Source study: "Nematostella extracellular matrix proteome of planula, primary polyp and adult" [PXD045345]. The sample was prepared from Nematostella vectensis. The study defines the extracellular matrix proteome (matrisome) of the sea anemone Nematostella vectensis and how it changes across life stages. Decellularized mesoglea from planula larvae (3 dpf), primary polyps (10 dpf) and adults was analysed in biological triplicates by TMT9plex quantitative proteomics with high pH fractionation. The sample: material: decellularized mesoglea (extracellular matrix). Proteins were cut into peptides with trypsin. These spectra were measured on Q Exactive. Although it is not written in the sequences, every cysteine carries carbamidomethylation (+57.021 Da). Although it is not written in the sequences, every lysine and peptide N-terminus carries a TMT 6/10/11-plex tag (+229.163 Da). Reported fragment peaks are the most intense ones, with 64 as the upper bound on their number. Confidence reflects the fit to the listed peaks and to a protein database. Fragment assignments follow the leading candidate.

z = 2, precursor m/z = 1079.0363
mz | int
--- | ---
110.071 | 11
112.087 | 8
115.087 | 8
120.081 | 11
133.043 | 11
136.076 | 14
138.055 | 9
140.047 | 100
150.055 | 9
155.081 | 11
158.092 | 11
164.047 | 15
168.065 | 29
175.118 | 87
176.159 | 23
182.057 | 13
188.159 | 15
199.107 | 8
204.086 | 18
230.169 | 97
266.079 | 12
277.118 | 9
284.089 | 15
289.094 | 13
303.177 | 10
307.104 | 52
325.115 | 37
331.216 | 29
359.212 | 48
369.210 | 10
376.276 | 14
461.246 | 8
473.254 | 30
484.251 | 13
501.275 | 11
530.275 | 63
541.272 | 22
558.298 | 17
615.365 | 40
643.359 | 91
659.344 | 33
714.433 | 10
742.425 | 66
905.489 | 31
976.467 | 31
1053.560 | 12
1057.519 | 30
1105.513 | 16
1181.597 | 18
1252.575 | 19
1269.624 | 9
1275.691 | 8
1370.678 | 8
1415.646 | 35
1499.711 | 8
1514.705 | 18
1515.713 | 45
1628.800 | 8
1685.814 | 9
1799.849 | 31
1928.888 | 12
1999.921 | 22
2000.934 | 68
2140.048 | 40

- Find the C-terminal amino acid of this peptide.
  Arginine, R.

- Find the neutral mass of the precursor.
  Using (m/z − 1.00728) × 2, the mass is 2156.058 Da.

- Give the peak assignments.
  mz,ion
112.087,immonium R-17
120.081,immonium F
136.076,immonium Y
155.081,internal-GP
158.092,y1-17
175.118,y1
199.107,internal-PT
230.169,cleaved tag
277.118,internal-FE
303.177,y2
331.216,a1
359.212,b1
473.254,b2
484.251,y4-17
501.275,y4
530.275,b3
541.272,y5-17
558.298,y5
615.365,a4
643.359,b4
659.344,y6
714.433,a5
742.425,b5
905.489,b6
976.467,y9
1105.513,y10
1181.597,b8
1252.575,y11
1415.646,y12
1514.705,y13

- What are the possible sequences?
  ENGIVYFESTETGPTQR, confident, 99%